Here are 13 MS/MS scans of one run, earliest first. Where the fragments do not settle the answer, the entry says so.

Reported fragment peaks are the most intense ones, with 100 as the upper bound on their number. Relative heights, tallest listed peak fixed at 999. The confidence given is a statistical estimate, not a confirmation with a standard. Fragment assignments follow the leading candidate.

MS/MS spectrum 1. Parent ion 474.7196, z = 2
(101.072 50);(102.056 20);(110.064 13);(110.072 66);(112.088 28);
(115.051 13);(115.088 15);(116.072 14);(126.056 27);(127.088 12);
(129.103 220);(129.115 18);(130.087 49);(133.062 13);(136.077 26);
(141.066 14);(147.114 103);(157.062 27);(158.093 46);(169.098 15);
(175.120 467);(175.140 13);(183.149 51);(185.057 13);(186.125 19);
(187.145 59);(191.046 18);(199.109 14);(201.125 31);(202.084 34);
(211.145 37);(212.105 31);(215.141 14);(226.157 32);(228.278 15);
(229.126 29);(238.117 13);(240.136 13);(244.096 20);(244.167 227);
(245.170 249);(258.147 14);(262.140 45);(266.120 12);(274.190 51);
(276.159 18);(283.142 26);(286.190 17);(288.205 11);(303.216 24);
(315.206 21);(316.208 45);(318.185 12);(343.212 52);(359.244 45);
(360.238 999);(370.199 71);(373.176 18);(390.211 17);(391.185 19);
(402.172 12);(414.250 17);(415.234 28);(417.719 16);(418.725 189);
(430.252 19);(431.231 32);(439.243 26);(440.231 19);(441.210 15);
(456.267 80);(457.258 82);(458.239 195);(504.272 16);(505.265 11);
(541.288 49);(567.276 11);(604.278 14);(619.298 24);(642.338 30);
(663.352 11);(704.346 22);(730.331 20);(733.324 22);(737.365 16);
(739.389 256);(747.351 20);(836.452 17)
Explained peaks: {"y1 +K": 147.11, "y2 +D": 262.14, "y3 +E": 391.19, "y4 +L": 504.27, "y5 +D": 619.30, "y6 +Q": 747.35, "b2 +SN": 202.08, "y1-H2O": 129.10, "y1-NH3": 130.09, "y3-H2O": 373.18, "y6-NH3": 730.33, "b2-NH3": 185.06, "Imm-Q": 101.07, "Imm-E": 102.06}
Call: SNQDLEDK, probability 0.90
Molecular formula: C37H61N11O18; Intensity explained: 13%; Order not shown by the fragments: S1-N2

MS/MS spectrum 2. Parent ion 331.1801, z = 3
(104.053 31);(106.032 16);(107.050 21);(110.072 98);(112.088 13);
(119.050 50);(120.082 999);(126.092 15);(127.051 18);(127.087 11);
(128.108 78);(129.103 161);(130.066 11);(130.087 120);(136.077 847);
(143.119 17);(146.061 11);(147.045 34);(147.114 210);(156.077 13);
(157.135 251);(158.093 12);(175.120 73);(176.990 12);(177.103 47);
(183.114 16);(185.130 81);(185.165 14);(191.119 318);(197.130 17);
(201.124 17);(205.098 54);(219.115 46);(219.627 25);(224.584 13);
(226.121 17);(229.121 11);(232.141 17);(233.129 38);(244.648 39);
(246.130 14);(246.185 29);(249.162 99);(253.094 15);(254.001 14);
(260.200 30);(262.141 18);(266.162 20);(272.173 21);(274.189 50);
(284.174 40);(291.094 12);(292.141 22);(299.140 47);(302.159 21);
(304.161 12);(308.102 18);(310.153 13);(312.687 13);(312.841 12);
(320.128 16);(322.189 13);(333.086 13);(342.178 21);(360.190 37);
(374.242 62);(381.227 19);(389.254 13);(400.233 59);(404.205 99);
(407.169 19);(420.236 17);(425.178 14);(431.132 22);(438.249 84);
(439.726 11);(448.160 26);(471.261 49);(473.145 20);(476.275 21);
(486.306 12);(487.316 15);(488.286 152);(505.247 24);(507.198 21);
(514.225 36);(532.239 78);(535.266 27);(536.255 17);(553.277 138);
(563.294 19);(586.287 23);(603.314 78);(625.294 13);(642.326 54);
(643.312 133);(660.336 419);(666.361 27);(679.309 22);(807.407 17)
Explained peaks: -
Call: none found

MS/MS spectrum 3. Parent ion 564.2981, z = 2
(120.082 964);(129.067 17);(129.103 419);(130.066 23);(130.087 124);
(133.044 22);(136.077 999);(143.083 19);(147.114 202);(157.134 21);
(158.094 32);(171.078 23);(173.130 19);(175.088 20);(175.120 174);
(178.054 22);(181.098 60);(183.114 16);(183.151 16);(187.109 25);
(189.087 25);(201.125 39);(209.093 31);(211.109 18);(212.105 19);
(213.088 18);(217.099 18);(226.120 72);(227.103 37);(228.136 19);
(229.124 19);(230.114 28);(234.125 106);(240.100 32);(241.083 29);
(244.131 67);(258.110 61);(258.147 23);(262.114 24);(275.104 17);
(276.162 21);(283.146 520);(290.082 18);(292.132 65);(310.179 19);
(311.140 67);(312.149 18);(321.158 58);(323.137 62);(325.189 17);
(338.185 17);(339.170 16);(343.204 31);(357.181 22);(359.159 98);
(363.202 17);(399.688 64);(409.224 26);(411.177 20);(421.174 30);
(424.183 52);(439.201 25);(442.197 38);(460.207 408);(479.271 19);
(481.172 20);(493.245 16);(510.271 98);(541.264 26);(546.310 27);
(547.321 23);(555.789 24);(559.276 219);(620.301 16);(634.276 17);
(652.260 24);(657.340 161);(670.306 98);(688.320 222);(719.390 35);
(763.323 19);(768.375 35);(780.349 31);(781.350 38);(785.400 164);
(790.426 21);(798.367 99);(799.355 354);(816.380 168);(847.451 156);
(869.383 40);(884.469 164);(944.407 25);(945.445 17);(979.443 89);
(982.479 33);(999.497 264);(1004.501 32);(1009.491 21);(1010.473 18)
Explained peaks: {"y1 +R": 175.12, "y3 +YA": 409.22, "y4 +T": 510.27, "y5 +F": 657.34, "y6 +Q": 785.40, "y7 +V": 884.47, "y8 +D": 999.50, "b2 +KD": 244.13, "b3 +V": 343.20, "y1-NH3": 158.09, "y4-NH3": 493.25, "y6-NH3": 768.38, "y8-NH3": 982.48, "b2-H2O": 226.12, "b2-NH3": 227.10, "b3-H2O": 325.19, "prec-NH3 2+": 555.79, "Imm-F": 120.08, "Imm-Y": 136.08}
Call: KDVQFTYAR, probability 0.85; or KDVQFTAYR, probability 0.10
Molecular formula: C51H78N14O15; Intensity explained: 40%; From protein: Vitellogenin (A0A8R2M827); Order not shown by the fragments: Y7-A8

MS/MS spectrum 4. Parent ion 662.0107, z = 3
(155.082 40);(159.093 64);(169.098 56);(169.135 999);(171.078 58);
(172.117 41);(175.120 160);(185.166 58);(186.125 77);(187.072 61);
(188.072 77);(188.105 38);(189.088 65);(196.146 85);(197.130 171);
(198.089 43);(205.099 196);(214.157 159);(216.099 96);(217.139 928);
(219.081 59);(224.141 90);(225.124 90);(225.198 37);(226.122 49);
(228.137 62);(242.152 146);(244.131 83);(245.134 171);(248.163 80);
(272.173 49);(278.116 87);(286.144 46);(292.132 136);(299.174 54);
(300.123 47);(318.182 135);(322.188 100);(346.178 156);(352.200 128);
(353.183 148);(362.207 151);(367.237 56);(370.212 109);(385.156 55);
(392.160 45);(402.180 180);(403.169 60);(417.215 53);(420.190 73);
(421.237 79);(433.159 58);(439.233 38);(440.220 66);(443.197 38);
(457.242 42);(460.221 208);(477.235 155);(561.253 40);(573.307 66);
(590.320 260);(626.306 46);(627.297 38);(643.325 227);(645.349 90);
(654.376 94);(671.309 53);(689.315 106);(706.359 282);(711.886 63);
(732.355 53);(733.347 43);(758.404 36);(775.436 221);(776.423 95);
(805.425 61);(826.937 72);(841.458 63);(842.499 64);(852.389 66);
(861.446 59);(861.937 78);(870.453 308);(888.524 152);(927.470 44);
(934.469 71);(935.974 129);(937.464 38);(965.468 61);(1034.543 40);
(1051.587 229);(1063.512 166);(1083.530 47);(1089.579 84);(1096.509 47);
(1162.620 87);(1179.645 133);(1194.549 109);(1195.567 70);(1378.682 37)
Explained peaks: {"y2 +TK": 248.16, "y3 +N": 362.21, "y4 +D": 477.24, "y5 +L": 590.32, "y6 +K[Carbamidomethyl]": 775.44, "y7 +L": 888.52, "y8 +Y": 1051.59, "y9 +Q": 1179.65, "y10 2+ +K": 654.38, "y11 2+ +D": 711.89, "y13 2+ +TE": 826.94, "y14 2+ +S": 870.45, "y15 2+ +M": 935.97, "b2 +IM": 245.13, "b9": 1096.51, "y6-NH3": 758.40, "y9-NH3": 1162.62, "y14-H2O 2+": 861.45, "y14-NH3 2+": 861.94, "a2": 217.14, "STED internal": 433.16}
Call: IMSTEDKQYLK[Carbamidomethyl]LDNTK, probability 0.75

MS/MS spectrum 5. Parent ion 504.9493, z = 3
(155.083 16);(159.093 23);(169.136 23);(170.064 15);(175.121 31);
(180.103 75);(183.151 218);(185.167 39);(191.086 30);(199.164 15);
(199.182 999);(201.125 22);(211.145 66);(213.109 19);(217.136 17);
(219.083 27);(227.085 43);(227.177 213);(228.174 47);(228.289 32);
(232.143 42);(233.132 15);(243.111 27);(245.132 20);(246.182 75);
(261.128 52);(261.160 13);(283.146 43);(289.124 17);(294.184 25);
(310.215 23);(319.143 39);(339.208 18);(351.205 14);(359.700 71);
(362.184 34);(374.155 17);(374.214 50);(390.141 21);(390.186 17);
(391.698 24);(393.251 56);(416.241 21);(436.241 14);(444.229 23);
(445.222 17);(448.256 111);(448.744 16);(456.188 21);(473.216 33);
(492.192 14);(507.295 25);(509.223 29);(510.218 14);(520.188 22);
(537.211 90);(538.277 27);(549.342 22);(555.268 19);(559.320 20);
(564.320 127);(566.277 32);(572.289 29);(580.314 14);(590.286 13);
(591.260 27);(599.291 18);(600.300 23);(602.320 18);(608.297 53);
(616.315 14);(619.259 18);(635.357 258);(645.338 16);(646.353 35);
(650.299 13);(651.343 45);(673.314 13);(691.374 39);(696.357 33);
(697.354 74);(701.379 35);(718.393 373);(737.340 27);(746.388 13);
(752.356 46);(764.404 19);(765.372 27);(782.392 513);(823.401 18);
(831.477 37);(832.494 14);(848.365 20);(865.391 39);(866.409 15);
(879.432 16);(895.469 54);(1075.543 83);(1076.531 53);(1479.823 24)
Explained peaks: {"y2 +FK": 294.18, "y3 +G": 351.21, "y4 +P": 448.26, "y5 +C[Carbamidomethyl]": 608.30, "y6 +E": 737.34, "y7 +Q": 865.39, "y9 +PL": 1075.54, "y9 2+": 538.28, "y10 2+ +K": 602.32, "b2 +PI": 211.15, "b3 +V": 310.22, "y5-NH3": 591.26, "y7-NH3": 848.37, "a2": 183.15}
Call: PIVKPLQEC[Carbamidomethyl]PGFK, probability 0.90
Molecular formula: C70H113N17O18S; Intensity explained: 13%; Order not shown by the fragments: P1-I2, P5-L6, F12-K13

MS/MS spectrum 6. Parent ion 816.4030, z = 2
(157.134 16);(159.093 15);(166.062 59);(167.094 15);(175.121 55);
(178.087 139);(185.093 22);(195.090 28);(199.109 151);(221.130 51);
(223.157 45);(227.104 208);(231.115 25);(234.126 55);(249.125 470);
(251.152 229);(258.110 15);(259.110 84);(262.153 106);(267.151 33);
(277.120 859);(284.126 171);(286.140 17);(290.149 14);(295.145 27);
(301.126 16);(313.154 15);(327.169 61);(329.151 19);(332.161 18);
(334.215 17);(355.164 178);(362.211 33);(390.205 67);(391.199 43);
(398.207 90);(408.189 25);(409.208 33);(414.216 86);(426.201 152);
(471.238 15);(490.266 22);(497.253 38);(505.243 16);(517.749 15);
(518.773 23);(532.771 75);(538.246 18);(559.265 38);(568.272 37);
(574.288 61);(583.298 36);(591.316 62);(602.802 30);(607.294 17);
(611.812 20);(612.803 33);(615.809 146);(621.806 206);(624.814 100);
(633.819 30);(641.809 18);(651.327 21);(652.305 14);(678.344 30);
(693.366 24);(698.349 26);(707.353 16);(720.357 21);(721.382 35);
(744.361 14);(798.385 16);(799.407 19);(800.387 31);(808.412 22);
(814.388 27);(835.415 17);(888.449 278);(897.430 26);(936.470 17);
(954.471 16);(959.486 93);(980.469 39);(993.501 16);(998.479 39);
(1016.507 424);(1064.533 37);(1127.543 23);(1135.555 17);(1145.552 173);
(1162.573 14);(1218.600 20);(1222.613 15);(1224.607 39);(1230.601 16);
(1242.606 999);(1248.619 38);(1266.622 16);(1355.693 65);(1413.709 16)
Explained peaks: {"y1 +R": 175.12, "y2 +S": 262.15, "y3 +E": 391.20, "y4 +V": 490.27, "y5 +T": 591.32, "y6 +E": 720.36, "y7 2+ +P": 409.21, "y8 +A": 888.45, "y9 +A": 959.49, "y10 +G": 1016.51, "y11 +E": 1145.55, "y12 +P": 1242.61, "y12 2+": 621.81, "y13 +L": 1355.69, "y13 2+": 678.34, "b2 +[Acetyl]-YA": 277.12, "b3 +L": 390.21, "b7": 744.36, "y5-NH3": 574.29, "y7-H2O": 799.41, "y7-NH3": 800.39, "y9-H2O 2+": 471.24, "y11-H2O": 1127.54, "y12-H2O 2+": 612.80, "b2-H2O": 259.11, "a1": 178.09, "a2": 249.13, "a3": 362.21, "PE-CO internal": 199.11, "PE internal": 227.10, "EGA internal": 258.11, "PEG internal": 284.13, "EGAA internal": 329.15, "PEGA internal": 355.16, "PEGAA internal": 426.20}
Call: [Acetyl]-YALPEGAAPETVESR, probability 0.80

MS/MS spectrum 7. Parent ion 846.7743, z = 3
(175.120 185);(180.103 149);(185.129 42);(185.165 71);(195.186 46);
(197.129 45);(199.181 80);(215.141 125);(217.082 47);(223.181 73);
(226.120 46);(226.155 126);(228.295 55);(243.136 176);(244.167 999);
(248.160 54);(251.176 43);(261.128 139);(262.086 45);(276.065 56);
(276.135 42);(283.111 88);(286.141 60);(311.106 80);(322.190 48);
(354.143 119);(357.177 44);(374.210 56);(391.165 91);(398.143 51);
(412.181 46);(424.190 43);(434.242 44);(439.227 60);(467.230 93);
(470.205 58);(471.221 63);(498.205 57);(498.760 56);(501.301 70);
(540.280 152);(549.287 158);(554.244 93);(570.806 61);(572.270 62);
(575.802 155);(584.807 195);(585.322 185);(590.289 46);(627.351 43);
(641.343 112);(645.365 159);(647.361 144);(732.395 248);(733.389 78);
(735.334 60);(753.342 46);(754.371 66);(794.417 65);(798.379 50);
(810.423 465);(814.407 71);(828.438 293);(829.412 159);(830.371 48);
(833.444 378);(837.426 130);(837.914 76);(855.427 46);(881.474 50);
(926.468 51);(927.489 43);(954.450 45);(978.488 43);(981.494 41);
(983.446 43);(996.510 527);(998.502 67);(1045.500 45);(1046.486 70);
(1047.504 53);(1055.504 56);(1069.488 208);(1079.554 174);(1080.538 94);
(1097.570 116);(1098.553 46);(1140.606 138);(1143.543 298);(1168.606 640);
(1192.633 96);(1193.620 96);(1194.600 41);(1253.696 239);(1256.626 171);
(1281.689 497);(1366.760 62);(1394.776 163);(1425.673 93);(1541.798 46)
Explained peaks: {"y2 +PK": 244.17, "y5 +TGV": 501.30, "y7 +GS": 645.37, "y8 +S": 732.40, "y9 +T": 833.44, "y11 +M[Oxidation]Y": 1143.54, "y11 2+": 572.27, "y12 +I": 1256.63, "b2 +IE": 243.14, "b10": 996.51, "b10 2+": 498.76, "b11 +T": 1097.57, "b11 2+": 549.29, "b12 +A": 1168.61, "b12 2+": 584.81, "b13 +I": 1281.69, "b13 2+": 641.34, "b14 +I": 1394.78, "b15 +M[Oxidation]": 1541.80, "y2-H2O": 226.16, "y7-H2O": 627.35, "y12-CH4SO": 1192.63, "y17-H2O 2+": 855.43, "b11-H2O": 1079.55, "b11-NH3": 1080.54, "b11-H2O 2+": 540.28, "b12-H2O 2+": 575.80, "a2": 215.14, "a12": 1140.61, "a13": 1253.70, "AI internal": 185.13, "VP internal": 197.13, "ES internal": 217.08, "PGA internal": 226.12, "IM[Oxidation] internal": 261.13, "M[Oxidation]Y-CO internal": 283.11, "M[Oxidation]Y internal": 311.11, "IM[Oxidation]Y internal": 424.19}
Call: IESVRPGAADTAIIM[Oxidation]YTSGSTGVPK at M+1, probability 0.99
Molecular formula: C109H181N29O38S; Intensity explained: 58%; From protein: long-chain-fatty-acid--CoA ligase (A0A8R2HLR6); Order not shown by the fragments: I1-E2, S3-D10, G19-S20, T21-V23, P24-K25

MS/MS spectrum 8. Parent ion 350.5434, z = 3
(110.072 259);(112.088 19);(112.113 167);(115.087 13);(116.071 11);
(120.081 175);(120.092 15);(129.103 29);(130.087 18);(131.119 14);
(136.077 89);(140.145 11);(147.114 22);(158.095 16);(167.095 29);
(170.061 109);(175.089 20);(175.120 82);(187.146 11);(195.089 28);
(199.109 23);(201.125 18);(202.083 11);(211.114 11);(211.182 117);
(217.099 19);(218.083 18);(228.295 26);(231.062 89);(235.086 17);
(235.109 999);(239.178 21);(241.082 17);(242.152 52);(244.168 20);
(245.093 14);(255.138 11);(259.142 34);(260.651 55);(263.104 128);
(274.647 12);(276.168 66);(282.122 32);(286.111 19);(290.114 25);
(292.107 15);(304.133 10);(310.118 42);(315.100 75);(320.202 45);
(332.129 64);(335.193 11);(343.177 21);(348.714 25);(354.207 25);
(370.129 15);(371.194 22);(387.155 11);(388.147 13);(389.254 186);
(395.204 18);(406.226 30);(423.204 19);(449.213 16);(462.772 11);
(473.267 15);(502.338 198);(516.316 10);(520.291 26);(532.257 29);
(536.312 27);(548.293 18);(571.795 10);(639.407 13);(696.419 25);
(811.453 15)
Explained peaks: {"y1 +R": 175.12, "y2 +T": 276.17, "y3 +L": 389.25, "y4 +L": 502.34, "y5 +H": 639.41, "y5 2+": 320.20, "y6 +G": 696.42, "y6 2+": 348.71, "y7 +D": 811.45, "y7 2+": 406.23, "y8 2+ +L": 462.77, "b2 +[Delta:H(2)C(2)]-VL": 239.18, "b3 +D": 354.21, "b5 +GH": 548.29, "b5 2+": 274.65, "y1-NH3": 158.10, "y2-NH3": 259.14, "a2": 211.18, "a5": 520.29, "DGH internal": 310.12, "LDGH internal": 423.20, "Imm-H": 110.07, "Imm-R-NH3": 112.09}
Call: [Delta:H(2)C(2)]-VLDGHLLTR, probability 0.90
Intensity explained: 32%; Order not shown by the fragments: none

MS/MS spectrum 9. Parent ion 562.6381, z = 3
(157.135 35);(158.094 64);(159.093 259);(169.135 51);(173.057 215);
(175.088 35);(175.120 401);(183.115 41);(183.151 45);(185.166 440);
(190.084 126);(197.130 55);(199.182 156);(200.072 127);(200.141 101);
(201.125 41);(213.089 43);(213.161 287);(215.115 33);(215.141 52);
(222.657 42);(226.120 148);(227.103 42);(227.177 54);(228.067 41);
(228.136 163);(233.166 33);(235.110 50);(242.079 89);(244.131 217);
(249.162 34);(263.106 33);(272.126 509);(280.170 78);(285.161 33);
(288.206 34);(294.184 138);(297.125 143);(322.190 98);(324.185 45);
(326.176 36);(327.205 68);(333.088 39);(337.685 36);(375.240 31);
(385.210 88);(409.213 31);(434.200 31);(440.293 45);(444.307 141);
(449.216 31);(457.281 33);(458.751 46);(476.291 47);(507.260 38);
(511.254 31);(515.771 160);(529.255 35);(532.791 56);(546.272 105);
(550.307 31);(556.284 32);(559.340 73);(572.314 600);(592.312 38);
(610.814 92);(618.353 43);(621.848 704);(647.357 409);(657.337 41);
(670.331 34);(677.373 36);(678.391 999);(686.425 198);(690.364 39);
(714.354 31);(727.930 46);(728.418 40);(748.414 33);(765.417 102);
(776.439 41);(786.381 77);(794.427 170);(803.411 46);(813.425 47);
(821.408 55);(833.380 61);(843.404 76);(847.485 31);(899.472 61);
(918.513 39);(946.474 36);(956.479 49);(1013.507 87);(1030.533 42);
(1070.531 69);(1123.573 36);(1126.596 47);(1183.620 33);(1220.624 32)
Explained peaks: -
Call: no reliable match

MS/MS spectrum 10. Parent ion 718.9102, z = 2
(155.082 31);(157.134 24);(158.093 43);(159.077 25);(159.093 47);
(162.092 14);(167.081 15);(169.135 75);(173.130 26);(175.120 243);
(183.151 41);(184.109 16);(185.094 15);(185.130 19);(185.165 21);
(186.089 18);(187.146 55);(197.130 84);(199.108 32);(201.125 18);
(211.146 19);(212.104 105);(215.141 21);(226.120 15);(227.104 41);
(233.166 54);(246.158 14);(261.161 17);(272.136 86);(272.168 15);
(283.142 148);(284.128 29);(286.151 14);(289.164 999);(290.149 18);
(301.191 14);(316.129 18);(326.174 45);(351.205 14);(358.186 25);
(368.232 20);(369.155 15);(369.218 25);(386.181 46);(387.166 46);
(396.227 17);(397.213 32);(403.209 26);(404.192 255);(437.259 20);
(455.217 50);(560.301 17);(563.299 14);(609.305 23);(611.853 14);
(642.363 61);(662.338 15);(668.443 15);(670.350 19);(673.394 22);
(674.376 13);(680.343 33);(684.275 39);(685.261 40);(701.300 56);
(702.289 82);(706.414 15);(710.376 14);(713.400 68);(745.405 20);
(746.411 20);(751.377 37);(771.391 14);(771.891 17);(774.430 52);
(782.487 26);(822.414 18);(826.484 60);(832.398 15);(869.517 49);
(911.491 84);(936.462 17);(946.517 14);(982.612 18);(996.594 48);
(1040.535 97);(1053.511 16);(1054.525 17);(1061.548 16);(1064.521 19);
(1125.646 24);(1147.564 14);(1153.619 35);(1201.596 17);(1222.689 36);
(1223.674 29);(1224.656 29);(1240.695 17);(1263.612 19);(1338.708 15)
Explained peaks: {"y1 +R": 175.12, "y5": 642.36, "y6 +A": 713.40, "y7 +L": 826.48, "y9 +GL": 996.59, "y10 +E": 1125.65, "y11 +P": 1222.69, "y11 2+": 611.85, "b2 +TL": 215.14, "y1-NH3": 158.09, "b2-H2O": 197.13, "b7-H2O": 706.41, "a2": 187.15}
Call: TLPEGLLAPEQIR, probability 0.80

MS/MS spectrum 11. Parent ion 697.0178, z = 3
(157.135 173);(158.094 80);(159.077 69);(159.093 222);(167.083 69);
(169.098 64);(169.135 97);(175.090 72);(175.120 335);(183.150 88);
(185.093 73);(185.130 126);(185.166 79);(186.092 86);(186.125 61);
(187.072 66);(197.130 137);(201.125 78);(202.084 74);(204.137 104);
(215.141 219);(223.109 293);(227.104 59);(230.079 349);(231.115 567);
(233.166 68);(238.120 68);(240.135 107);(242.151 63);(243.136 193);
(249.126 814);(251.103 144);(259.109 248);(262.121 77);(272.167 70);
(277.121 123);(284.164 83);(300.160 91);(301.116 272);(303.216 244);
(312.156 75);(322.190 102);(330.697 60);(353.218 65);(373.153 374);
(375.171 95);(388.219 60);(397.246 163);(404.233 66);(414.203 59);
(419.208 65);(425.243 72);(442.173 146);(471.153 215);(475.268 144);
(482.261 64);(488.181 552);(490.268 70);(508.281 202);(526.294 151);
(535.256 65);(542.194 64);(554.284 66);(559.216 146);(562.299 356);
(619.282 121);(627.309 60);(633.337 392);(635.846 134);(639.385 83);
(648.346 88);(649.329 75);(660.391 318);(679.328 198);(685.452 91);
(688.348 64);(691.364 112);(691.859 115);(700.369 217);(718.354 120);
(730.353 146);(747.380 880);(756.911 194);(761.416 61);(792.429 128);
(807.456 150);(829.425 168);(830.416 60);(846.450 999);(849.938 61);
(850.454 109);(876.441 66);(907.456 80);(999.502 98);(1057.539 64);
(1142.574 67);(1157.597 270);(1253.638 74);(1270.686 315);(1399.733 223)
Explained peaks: {"y2 +RK": 303.22, "y4 +GD": 475.27, "y5 +S": 562.30, "y6 +A": 633.34, "y7 +N": 747.38, "y8 +V": 846.45, "y11 +D[Dehydrated]TI": 1157.60, "y12 +L": 1270.69, "y12 2+": 635.85, "y13 +E": 1399.73, "y13 2+": 700.37, "y14 2+ +L": 756.91, "y15 2+ +A": 792.43, "y16 2+ +D": 849.94, "b2 +EF": 277.12, "y7-NH3": 730.35, "y8-NH3": 829.43, "y13-H2O 2+": 691.36, "y13-NH3 2+": 691.86, "b2-H2O": 259.11, "b3-H2O": 373.15, "b4-H2O": 488.18, "b5-H2O": 559.22, "a2": 249.13, "AL-CO internal": 157.14, "AS internal": 159.08, "AL internal": 185.13, "DA internal": 187.07, "TI-H2O internal": 197.13, "ND-CO internal": 202.08, "TI internal": 215.14, "ND internal": 230.08, "LE internal": 243.14, "FN internal": 262.12, "DAL internal": 300.16, "NDA internal": 301.12, "LD[Dehydrated]T internal": 312.16, "NDAL internal": 414.20, "LD[Dehydrated]TI internal": 425.24}
Call: EFNDALELD[Dehydrated]TIVNASGDRK, probability 0.50; or EFNDALELDT[Dehydrated]IVNASGDRK, probability 0.35
From protein: 30K protein 7 (693043, H9B440)

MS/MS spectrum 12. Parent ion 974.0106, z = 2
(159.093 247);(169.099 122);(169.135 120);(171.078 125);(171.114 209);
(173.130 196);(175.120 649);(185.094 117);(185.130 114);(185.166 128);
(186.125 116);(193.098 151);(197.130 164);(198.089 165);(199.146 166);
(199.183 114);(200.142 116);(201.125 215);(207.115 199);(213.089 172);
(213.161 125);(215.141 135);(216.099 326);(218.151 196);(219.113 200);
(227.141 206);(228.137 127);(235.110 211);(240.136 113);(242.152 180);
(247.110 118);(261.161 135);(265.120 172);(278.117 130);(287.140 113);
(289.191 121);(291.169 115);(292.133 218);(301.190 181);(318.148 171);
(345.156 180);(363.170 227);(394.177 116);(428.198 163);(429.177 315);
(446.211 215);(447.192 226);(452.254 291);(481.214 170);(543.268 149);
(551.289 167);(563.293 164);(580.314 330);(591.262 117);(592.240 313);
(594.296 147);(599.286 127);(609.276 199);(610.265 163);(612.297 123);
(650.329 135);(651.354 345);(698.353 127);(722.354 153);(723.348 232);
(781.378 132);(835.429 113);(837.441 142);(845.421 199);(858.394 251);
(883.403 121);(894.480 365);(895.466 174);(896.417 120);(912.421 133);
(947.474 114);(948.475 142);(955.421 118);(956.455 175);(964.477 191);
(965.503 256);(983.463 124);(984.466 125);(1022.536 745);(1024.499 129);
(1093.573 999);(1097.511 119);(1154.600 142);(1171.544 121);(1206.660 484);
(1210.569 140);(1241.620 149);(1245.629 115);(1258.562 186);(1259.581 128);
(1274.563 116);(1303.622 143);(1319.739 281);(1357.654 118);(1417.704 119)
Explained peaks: {"y2 +AK": 218.15, "y3 +A": 289.19, "y4 +Y": 452.25, "y6 +GA": 580.31, "y7 +A": 651.35, "y10 +GSV": 894.48, "y11 +A": 965.50, "y12 +G": 1022.54, "y13 +A": 1093.57, "y14 +I": 1206.66, "y15 +L": 1319.74, "b2 +QS": 216.10, "b3 +F": 363.17, "y2-H2O": 200.14, "y2-NH3": 201.13, "y6-NH3": 563.29, "b2-H2O": 198.09, "b3-H2O": 345.16, "b4-H2O": 446.21, "b4-NH3": 447.19, "b5-H2O": 609.28, "b6-H2O": 722.35, "b6-NH3": 723.35, "b9-NH3": 964.48, "VAG internal": 228.14, "IAG internal": 242.15, "GAY internal": 292.13}
Call: QSFTYLIAGAGSVAGAYAAK at M+1, probability 0.99
Molecular formula: C89H136N22O27; Intensity explained: 40%; From protein: Cytochrome b-c1 complex subunit Rieske, mitochondrial (100134921, Q1G0W2); Order not shown by the fragments: Q1-S2, T4-Y5, G11-V13, G15-A16, A19-K20

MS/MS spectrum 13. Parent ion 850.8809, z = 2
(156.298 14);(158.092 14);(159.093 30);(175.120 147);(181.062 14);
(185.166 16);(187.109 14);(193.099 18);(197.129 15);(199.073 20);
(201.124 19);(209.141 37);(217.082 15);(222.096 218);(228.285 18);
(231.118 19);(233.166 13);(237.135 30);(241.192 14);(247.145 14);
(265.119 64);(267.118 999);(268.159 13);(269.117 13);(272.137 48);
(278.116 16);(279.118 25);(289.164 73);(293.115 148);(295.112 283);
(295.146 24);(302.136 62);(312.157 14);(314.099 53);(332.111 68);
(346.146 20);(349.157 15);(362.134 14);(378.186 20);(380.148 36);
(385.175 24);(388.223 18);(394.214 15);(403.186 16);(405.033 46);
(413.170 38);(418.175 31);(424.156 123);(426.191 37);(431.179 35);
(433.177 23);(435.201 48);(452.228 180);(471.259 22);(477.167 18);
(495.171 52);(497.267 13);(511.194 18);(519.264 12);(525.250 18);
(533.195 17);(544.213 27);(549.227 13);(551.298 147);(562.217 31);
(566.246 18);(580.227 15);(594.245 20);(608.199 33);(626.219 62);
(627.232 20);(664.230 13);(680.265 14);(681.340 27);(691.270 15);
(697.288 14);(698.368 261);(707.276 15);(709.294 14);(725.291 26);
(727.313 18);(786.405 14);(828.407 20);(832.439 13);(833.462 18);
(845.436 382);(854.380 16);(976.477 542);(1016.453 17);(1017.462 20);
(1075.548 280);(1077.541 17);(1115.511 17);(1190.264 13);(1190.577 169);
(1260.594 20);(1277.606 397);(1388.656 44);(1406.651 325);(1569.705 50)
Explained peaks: {"y1 +R": 175.12, "y2 +N": 289.16, "y3 +Y": 452.23, "y4 +V": 551.30, "y5 +F": 698.37, "y6 +F": 845.44, "y7 +M": 976.48, "y8 +V": 1075.55, "y9 +D": 1190.58, "y10 +S": 1277.61, "y11 +E": 1406.65, "y12 +Y": 1569.71, "b2 +MY": 295.11, "b3 +E": 424.16, "b4 +S": 511.19, "b5 +D": 626.22, "b6 +V": 725.29, "y1-NH3": 158.09, "y2-NH3": 272.14, "y3-NH3": 435.20, "y5-NH3": 681.34, "y6-NH3": 828.41, "b6-H2O": 707.28, "a2": 267.12, "a6": 697.29, "ES-H2O internal": 199.07, "ES internal": 217.08, "VM internal": 231.12, "FV internal": 247.15, "YE-CO internal": 265.12, "YN internal": 278.12, "MF internal": 279.12, "YE internal": 293.12, "FF internal": 295.15, "SDV internal": 302.14, "ESD-H2O internal": 314.10, "ESD internal": 332.11, "DVM internal": 346.15, "VMF internal": 378.19, "YES internal": 380.15, "FFV internal": 394.21, "ESDV internal": 431.18, "SDVM internal": 433.18}
Call: MYESDVMFFVYNR, probability 0.99
Molecular formula: C78H109N17O22S2; Intensity explained: 80%; Order not shown by the fragments: none

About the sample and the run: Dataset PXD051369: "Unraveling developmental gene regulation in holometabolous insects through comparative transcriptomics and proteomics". Material from Bombyx mori was analysed. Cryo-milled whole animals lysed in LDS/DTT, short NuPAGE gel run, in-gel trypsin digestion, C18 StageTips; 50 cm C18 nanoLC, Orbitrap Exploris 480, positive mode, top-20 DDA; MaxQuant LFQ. The sample: material: whole animal; time: egg, freshly laid (white); stage: egg. Digestion protease: trypsin. Instrument used: Orbitrap Exploris 480. Fragmentation used: HCD.